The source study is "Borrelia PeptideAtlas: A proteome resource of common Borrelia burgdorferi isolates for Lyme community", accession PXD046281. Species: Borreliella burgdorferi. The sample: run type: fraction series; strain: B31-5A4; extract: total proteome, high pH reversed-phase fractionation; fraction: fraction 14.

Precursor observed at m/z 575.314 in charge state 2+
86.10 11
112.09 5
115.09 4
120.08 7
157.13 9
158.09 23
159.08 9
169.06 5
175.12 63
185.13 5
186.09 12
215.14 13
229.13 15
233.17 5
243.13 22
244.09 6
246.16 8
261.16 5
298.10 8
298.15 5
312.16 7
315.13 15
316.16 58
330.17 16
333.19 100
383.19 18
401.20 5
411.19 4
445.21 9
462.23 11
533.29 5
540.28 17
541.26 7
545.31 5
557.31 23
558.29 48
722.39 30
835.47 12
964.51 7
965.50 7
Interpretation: no peptide assigned
Precursor neutral mass: 1148.613 Da